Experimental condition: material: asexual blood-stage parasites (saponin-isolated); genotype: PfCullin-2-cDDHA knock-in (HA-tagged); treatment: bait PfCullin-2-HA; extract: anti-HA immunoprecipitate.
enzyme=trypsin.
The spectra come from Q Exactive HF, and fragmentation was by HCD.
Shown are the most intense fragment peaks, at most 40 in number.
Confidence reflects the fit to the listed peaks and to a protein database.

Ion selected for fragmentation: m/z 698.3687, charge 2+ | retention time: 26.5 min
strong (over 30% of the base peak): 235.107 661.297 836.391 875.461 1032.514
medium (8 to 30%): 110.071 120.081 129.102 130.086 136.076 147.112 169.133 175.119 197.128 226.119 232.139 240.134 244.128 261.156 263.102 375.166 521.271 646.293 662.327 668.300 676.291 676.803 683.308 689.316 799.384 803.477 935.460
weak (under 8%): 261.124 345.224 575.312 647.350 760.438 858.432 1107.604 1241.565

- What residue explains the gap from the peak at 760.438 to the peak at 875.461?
  The interval measures 115.023 and matches aspartate (D), residue mass 115.027.

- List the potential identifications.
  RLETFLDPYNK - 99%

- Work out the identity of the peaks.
  imm F	120.081
y1-H2O	129.102
y1-NH3	130.086
imm Y	136.076
y1	147.112
y2-NH3	244.128
y2	261.156
int(PYN)	375.166
y4	521.271
b5	647.350
b6	760.438
b7-NH3	858.432
b7	875.461

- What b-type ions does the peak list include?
  b5, b6 and b7.

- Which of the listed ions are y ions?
  y1, y2 and y4.

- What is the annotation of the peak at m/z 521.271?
  Assignment for m/z 521.271: y4, i.e. the last 4 residues (PYNK), charge 1+.

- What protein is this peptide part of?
  WD repeat-containing protein, putative (PF3D7_1410300, Q8ILZ2), residues 820 to 830.